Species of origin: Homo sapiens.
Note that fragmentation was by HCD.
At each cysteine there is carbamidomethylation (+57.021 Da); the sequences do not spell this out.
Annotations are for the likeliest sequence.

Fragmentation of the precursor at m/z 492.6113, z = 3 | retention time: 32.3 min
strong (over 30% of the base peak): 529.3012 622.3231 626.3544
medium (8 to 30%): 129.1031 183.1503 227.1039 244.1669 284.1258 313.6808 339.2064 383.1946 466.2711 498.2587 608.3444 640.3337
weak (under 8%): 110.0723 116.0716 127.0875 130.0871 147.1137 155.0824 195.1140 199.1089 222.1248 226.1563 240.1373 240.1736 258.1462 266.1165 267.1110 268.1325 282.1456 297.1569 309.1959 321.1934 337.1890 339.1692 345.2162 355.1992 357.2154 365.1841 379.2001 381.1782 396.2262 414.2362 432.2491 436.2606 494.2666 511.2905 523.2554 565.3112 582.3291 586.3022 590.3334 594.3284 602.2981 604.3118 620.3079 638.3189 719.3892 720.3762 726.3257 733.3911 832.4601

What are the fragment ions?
{"147.1137": "y1 +K", "244.1669": "y2 +P", "345.2162": "y3 +T", "432.2491": "y4 +S", "529.3012": "y5 +P", "626.3544": "y6 +P", "313.6808": "y6++", "258.1462": "b2 +EK", "357.2154": "b3 +V", "640.3337": "b6 +PEG", "129.1031": "y1-H2O", "130.0871": "y1-NH3", "226.1563": "y2-H2O", "414.2362": "y4-H2O", "511.2905": "y5-H2O", "608.3444": "y6-H2O", "240.1373": "b2-H2O", "339.2064": "b3-H2O", "436.2606": "b4-H2O", "622.3231": "b6-H2O", "832.4601": "b8-H2O", "127.0875": "int. GP-CO", "155.0824": "int. GP", "195.1140": "int. PP", "199.1089": "int. TP", "227.1039": "int. PE", "266.1165": "int. PEG-H2O", "282.1456": "int. PPS", "284.1258": "int. PEG", "381.1782": "int. PEGP", "383.1946": "int. VPEG", "494.2666": "int. PEGPI"}

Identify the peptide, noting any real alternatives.
1) EKVPEGPIPPSTPK, probability 0.99

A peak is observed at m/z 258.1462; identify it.
You are looking at b2 at m/z 258.1462, which corresponds to the first 2 residues (EK), charge 1+.

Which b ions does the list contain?
b2, b3 and b6.

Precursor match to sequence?
The expected m/z is 492.6083, making the error +6.0 ppm.